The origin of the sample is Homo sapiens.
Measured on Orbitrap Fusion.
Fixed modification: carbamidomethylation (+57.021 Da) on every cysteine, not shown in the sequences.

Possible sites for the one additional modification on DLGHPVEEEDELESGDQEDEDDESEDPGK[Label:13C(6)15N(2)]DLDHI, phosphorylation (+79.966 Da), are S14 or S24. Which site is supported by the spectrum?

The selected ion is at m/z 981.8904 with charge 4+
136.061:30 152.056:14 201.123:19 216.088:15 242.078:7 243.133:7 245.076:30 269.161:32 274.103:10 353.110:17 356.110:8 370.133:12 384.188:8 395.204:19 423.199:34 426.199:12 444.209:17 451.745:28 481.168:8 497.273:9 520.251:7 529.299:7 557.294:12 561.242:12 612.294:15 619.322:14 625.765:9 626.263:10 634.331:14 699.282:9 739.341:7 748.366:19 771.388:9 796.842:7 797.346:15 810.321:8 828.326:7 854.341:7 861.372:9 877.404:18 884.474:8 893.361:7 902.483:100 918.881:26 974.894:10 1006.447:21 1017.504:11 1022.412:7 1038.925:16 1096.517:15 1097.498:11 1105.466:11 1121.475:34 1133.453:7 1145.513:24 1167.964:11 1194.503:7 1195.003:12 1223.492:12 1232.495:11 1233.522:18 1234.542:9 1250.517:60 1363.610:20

The location is S14: DLGHPVEEEDELES[Phospho]GDQEDEDDESEDPGK[Label:13C(6)15N(2)]DLDHI. Supporting ion data: y14++ at 796.842, y15++ at 861.372 and y16++ at 918.881. Fit: S14, not S24.

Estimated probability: 0.99
Identified fragments: {"a2": 201.12, "int(EL)": 243.13, "int(ED)": 245.08, "y2": 269.16, "y3": 384.19, "a4": 395.20, "b4": 423.20, "y8++": 451.75, "y4": 497.27, "b5": 520.25, "b10++": 561.24, "y5": 612.29, "b6": 619.32, "b11++": 625.77, "b11++ 13C": 626.26, "int(PGK[Label:13C(6)15N(2)]DLD)": 634.33, "int(PVEEED)": 699.28, "b7": 748.37, "y14++": 796.84, "y15++": 861.37, "b8": 877.40, "y8-H2O": 884.47, "y8": 902.48, "y16++": 918.88, "y17-NH3++": 974.89, "b9": 1006.45, "y9": 1017.50, "y18-NH3++": 1038.93, "b10": 1121.48, "y20++": 1133.45, "y21-H3PO4++": 1167.96, "b11-H2O": 1232.50, "b11": 1250.52, "b12": 1363.61}